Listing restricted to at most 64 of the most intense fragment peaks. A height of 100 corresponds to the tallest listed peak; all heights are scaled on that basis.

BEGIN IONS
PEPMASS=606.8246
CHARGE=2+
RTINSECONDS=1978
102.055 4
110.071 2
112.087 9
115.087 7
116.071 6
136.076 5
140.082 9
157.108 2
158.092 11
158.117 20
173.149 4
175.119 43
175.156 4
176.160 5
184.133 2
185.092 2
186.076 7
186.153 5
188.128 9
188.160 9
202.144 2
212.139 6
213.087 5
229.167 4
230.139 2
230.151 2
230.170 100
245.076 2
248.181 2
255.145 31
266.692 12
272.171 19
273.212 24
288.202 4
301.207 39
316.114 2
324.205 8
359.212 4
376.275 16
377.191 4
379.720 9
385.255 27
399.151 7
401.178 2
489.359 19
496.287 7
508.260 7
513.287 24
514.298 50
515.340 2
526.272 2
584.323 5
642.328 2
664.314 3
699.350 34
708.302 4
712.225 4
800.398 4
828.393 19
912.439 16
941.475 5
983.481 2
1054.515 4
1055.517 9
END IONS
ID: (tmt)-APDADELPR (confidence 0.99)
PTMs: a TMT 6/10/11-plex tag on the N-terminus
Molecular formula: C49[13C]4H86N13[15N]O18
Calculated monoisotopic mass: 1211.6349 Da
Mass error: -0.2 ppm
Intensity explained: 68%
Bond coverage: 7 of 8
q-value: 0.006
Organism: Mus musculus
Neutral mass: 1211.635 Da
Residues whose order the peaks leave open: P2-D3
Annotation: [(230.170, "whole tag"), (514.298, "y4"), (175.119, "y1"), (301.207, "b1"), (699.350, "b5"), (255.145, "y2-NH3"), (385.255, "y3"), (513.287, "b3"), (273.212, "a1"), (272.171, "y2"), (828.393, "b6"), (912.439, "y8"), (158.092, "y1-NH3"), (112.087, "Imm-R-NH3"), (496.287, "y4-H2O"), (399.151, "internal PDAD"), (213.087, "internal PD"), (584.323, "b4"), (941.475, "b7"), (800.398, "a6"), (102.055, "Imm-E"), (245.076, "internal DE"), (316.114, "internal ADE"), (157.108, "y1-H2O"), (185.092, "internal PD-CO")]

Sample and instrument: The sample was sourced from Mus musculus. Conditions of this sample: strain: C57BL/6 background; material: tibialis anterior muscle; health: mixed: healthy and Duchenne muscular dystrophy models; time: 16 weeks of age; multiplexed genotypes: wild type, mdx, mdx52 (3 mice each); fraction: IEF fraction 14. The sample was digested using trypsin. Instrument: Q Exactive; fragmentation: HCD.